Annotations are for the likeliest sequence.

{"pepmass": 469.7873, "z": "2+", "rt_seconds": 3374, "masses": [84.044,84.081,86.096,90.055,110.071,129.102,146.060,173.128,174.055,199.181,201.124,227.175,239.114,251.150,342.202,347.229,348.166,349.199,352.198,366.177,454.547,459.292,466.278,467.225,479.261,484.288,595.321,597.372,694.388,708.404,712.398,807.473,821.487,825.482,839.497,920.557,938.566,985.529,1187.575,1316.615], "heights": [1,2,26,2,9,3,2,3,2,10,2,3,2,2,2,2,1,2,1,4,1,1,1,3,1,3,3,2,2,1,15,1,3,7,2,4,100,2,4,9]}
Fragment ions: y3 +TKV at 347.229; y4 +H at 484.288; y5 +L at 597.372; y6 +D at 712.398; y7 +L at 825.482; b2 +LL at 227.175; b3 +D at 342.202; b7 at 821.487; y4-H2O at 466.278; y6-H2O at 694.388; y7-H2O at 807.473; a2 at 199.181; precursor at 938.566; int LHT at 352.198; int DLH at 366.177; int DLHT at 467.225; int LDLH at 479.261; immonium K-NH3 at 84.081; immonium L/I at 86.096; immonium H at 110.071
Peptide call: LLDLHTKV [0.65] / LLDLHKSL [0.35]
Another sequence also explains some of the peaks.

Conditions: The sample derives from Homo sapiens. Experimental condition: run type: fraction series; strain: SK-N-MC expressing HLA-A*02:01; material: cells; health: Ewing sarcoma; treatment: untreated; extract: HLA class I peptides (bb7.2 immunoprecipitation); fraction: 2. There was no protease digestion in this experiment. Acquired on Orbitrap Fusion.